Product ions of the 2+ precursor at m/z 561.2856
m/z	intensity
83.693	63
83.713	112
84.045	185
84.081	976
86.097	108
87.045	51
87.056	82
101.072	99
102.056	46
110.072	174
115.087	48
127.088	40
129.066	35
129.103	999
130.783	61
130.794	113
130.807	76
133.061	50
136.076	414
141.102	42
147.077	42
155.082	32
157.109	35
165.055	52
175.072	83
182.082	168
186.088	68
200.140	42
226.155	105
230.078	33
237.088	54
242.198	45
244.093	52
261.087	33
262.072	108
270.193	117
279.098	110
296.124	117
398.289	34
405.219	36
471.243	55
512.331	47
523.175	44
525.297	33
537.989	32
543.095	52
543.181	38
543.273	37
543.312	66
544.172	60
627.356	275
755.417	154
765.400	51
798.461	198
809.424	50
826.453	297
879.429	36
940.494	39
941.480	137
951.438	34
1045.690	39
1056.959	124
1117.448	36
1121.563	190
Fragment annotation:
182.082	y1
296.124	y2
270.193	b2
398.289	b3
512.331	b4
627.356	b5
755.417	b6
826.453	b7
940.494	b8
279.098	y2-NH3
809.424	b7-NH3
405.219	b7-NH3 2+
242.198	a2
798.461	a7
1121.563	p
84.045	imm. Q-NH3
84.081	imm. K-NH3
86.097	imm. L/I
87.056	imm. N
101.072	imm. Q
136.076	imm. Y
Leading candidate: RLKNDQANY (confidence 90%)
PTMs: none
Formula: C47H76N16O16
Theoretical neutral mass: 1120.5625 Da
Error: -5.2 ppm
Bonds covered: 7 of 8
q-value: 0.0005
Source protein: Adenosine deaminase (ADA, P00813)
Residues the ladder does not order: R1-L2

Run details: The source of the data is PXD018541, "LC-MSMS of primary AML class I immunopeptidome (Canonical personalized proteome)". Biological source: Homo sapiens. Digestion: none; peptides measured without protease treatment. The data come from Q Exactive HF.